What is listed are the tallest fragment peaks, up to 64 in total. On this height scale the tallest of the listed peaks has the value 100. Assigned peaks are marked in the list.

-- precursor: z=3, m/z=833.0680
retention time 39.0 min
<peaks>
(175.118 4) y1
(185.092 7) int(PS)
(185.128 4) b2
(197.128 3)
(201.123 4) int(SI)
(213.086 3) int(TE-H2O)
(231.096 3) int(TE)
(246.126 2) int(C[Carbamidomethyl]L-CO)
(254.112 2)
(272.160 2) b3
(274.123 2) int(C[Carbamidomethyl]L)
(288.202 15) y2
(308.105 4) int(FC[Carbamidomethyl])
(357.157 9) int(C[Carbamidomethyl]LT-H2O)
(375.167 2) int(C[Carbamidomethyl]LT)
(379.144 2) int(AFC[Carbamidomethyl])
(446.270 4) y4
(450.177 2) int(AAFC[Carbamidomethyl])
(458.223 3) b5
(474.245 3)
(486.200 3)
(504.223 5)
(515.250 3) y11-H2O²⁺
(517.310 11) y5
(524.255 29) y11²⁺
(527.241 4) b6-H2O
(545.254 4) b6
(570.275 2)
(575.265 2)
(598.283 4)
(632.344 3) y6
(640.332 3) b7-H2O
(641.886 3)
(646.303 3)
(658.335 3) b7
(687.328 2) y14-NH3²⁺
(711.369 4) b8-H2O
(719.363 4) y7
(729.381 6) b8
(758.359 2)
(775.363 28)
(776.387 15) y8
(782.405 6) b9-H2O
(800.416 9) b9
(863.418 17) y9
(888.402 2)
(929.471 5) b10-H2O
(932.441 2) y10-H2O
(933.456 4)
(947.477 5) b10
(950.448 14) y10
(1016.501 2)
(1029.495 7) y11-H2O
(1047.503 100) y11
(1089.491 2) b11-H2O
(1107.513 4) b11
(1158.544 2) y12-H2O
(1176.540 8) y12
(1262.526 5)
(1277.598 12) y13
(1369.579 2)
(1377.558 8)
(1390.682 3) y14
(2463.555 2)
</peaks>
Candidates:
1. LASGESIAAFC[Carbamidomethyl]LTEPSSGSDAASIR [99%]
Molecular formula: C104H169N29O40S; Bond coverage: 21 of 24; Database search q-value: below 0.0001; Source protein: Very long-chain specific acyl-CoA dehydrogenase, mitochondrial (ACADVL, A0A8C0QBB6); Residues: 225-249

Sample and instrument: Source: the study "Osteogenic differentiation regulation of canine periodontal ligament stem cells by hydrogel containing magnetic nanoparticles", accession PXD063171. This sample is of Canis lupus lupus origin. Protein cleavage by trypsin. The instrument was Q Exactive.